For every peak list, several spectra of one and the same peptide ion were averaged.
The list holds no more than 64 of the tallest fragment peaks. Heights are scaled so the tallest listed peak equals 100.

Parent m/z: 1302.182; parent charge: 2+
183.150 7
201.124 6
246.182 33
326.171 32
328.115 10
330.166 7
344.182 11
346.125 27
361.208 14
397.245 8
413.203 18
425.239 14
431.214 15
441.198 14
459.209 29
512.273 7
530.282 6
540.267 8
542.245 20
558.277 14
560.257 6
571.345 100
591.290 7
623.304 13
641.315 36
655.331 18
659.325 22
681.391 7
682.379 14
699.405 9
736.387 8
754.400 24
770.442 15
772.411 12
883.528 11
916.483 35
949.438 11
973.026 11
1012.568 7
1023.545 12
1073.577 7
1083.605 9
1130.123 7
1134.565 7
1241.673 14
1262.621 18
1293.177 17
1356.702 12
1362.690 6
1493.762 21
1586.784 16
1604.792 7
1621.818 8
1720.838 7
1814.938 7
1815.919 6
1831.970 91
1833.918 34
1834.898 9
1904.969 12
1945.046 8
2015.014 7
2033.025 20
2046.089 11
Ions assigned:
| m/z | ion |
|---|---|
| 201.12 | internal VT |
| 246.18 | y2 |
| 326.17 | internal PLD |
| 328.12 | b3-18 |
| 330.17 | internal TDI |
| 344.18 | y3-17 |
| 346.13 | b3 |
| 361.21 | y3 |
| 425.24 | internal PLDV |
| 431.21 | a4 |
| 441.20 | b4-18 |
| 459.21 | b4 |
| 530.28 | a5 |
| 540.27 | b5-18 |
| 558.28 | b5 |
| 571.35 | y5 |
| 591.29 | internal PIQHD |
| 641.32 | b6-18 |
| 659.33 | b6 |
| 681.39 | y6-18 |
| 682.38 | y6-17 |
| 699.41 | y6 |
| 754.40 | b7-18 |
| 770.44 | y7 |
| 772.41 | b7 |
| 883.53 | y8 |
| 916.48 | y17^2 |
| 973.03 | y18^2 |
| 1012.57 | y9 |
| 1023.55 | y19^2 |
| 1083.61 | y10 |
| 1241.67 | y12 |
| 1293.18 | precursor-18^2 |
| 1356.70 | y13 |
| 1362.69 | b12 |
| 1493.76 | y14 |
| 1604.79 | y15-17 |
| 1621.82 | y15 |
| 1720.84 | b16 |
| 1814.94 | y17-17 |
| 1815.92 | b17-18 |
| 1831.97 | y17 |
| 1833.92 | b17 |
| 1834.90 | b17+i |
| 1904.97 | b18 |
| 1945.05 | y18 |
| 2015.01 | b19-18 |
| 2033.03 | b19 |
| 2046.09 | y19 |
Suggested sequence: ETDIVTLPIQHDSAAELAQPLDVK - 0.99
Mods: none | Elemental formula: C114H187N29O40 | Bonds covered: 17 of 23

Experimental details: The biological material was derived from Escherichia coli. Fragmentation was done with HCD.